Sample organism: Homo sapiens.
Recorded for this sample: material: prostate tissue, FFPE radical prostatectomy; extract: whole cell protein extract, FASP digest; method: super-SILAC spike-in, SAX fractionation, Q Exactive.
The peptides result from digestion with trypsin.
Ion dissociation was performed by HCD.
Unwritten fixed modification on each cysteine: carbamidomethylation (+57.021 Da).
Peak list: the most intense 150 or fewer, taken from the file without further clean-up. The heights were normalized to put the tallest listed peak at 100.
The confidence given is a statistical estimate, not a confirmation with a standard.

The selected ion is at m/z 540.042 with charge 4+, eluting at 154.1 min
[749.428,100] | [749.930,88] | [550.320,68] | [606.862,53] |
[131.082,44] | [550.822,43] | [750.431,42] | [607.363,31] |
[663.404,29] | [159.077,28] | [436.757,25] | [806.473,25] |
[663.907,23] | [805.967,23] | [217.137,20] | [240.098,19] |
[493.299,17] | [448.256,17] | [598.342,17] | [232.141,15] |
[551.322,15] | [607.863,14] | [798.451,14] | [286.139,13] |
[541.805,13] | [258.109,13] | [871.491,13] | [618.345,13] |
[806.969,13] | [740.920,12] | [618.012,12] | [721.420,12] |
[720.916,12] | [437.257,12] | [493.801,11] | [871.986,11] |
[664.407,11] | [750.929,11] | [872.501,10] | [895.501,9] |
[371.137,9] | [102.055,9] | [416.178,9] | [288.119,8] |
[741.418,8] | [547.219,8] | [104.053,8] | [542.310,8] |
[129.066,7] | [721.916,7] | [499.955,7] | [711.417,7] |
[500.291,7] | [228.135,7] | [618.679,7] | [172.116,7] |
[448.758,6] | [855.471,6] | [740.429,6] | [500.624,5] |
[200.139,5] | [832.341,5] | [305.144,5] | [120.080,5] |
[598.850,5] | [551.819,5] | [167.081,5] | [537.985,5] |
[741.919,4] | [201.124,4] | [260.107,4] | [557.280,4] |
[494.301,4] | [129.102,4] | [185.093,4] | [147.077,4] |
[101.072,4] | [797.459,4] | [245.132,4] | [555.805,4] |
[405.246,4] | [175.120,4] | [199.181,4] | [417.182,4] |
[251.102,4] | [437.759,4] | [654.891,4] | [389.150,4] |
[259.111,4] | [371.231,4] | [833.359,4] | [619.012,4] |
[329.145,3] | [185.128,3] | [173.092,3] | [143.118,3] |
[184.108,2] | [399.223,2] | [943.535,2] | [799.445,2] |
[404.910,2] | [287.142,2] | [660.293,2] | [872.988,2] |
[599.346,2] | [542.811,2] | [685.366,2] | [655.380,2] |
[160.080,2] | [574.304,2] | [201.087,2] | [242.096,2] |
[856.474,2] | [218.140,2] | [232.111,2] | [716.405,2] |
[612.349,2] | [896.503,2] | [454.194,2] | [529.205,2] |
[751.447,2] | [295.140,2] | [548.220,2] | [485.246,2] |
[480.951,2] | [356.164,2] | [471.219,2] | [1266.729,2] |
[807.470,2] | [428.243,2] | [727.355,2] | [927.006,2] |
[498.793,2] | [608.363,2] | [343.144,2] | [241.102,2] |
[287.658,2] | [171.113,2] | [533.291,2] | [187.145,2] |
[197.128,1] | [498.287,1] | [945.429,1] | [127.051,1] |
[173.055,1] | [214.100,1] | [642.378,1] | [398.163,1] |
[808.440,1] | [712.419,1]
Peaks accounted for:
ion	m/z
Q immonium	101.072
E immonium	102.055
M immonium	104.053
a2	131.082
internal IG-CO	143.118
b2	159.077
b2 isotope	160.080
internal IG	171.113
internal GD	173.055
internal AE-CO	173.092
y1	175.120
internal IN-CO	200.139
internal AE	201.087
internal MI-CO	217.137
internal MI-CO isotope	218.140
internal IN	228.135
internal QM-CO	232.111
y2	232.141
internal EQ-H2O	240.098
internal EQ-H2O isotope	241.102
internal MI	245.132
internal EQ	258.109
internal EQ isotope	259.111
internal QM	260.107
internal IGD	286.139
internal IGD isotope	287.142
y5++	287.658
b3	288.119
internal AEQ	329.145
internal EQM-H2O	371.137
internal EQM	389.150
b4-H2O	398.163
internal IGDI	399.223
y11+++	404.910
b4	416.178
internal MIGD	417.182
y8-NH3++	428.243
y8++	436.757
y8++ isotope	437.257
y8++ 2nd isotope	437.759
y13+++	480.951
y9++	493.299
y9++ isotope	493.801
y9++ 2nd isotope	494.301
y14+++	499.955
y14+++ isotope	500.291
y14+++ 2nd isotope	500.624
b5-H2O	529.205
y10-NH3++	541.805
y10-NH3++ isotope	542.310
y10-NH3++ 2nd isotope	542.811
b5	547.219
b5 isotope	548.220
y10++	550.320
y10++ isotope	550.822
y10++ 2nd isotope	551.322
y10++ 3rd isotope	551.819
y5-NH3	557.280
y5	574.304
y11++	606.862
y11++ isotope	607.363
y11++ 2nd isotope	607.863
y11++ 3rd isotope	608.363
y12-NH3++	654.891
y12++	663.404
y12++ isotope	663.907
y12++ 2nd isotope	664.407
y13++	720.916
y13++ isotope	721.420
y13++ 2nd isotope	721.916
y14-H2O++	740.429
y14-NH3++	740.920
y14-NH3++ isotope	741.418
y14-NH3++ 2nd isotope	741.919
y14++	749.428
y14++ isotope	749.930
y14++ 2nd isotope	750.431
y14++ 3rd isotope	750.929
y7-NH3	798.451
y15++	805.967
y15++ isotope	806.473
y15++ 2nd isotope	806.969
y15++ 3rd isotope	807.470
y16++	871.491
y16++ isotope	871.986
y17-NH3++	927.006
b9	945.429
Rank 1: SAEQMIGDIINLGLKGREGR [99%]
Calculated mass: 2156.1372 Da
Bonds covered: 14 of 19
Neutral mass: 2156.139 Da
Order not fixed by the main ion series: S1-A2, G13-K15, G16-E18